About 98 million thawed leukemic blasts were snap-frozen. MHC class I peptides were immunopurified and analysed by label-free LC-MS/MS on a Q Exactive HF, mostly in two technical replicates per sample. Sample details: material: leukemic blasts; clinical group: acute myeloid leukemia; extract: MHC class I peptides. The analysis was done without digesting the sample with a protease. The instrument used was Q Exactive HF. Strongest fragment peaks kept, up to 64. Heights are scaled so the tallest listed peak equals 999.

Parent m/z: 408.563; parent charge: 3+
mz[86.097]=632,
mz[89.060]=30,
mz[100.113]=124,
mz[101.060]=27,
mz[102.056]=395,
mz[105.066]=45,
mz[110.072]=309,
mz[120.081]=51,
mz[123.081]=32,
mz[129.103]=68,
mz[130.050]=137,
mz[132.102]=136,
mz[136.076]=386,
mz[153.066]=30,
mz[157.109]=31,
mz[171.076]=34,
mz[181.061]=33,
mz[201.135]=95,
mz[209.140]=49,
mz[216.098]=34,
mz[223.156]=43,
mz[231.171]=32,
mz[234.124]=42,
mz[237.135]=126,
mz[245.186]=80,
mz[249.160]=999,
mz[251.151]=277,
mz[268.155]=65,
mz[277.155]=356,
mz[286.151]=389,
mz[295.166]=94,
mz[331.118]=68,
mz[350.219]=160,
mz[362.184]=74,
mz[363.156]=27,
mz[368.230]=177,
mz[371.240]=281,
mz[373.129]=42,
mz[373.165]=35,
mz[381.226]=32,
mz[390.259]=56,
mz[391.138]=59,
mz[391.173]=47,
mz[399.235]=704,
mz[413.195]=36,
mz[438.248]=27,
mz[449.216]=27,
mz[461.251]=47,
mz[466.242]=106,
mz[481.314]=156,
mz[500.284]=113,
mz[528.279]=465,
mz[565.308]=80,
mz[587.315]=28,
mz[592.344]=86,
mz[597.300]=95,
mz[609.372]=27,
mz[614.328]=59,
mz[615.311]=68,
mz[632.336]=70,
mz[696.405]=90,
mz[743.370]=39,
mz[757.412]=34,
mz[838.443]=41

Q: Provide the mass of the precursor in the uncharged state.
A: Neutral mass: 1222.667 Da; formula: (m/z − 1.00728) × 3.

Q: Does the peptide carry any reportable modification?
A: No, none.

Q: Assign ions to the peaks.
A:
y1 132.10
y2 231.17
y3 368.23
y4 481.31
y5 609.37
y6 696.41
b2 286.15
b3 399.24
b4 528.28
b5 615.31
b6 743.37
y3-H2O 350.22
y5-NH3 592.34
b3-H2O 381.23
b5-H2O 597.30
b7-H2O 838.44
a3 371.24
a4 500.28
a5 587.32
int(HV-CO) 209.14
int(SQ) 216.10
int(LH-CO) 223.16
int(HV) 237.14
int(LH) 251.15
int(SQLH) 466.24
imm(L/I) 86.10
imm(E) 102.06
imm(H) 110.07

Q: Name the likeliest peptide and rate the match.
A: RELESQLHVL [very high]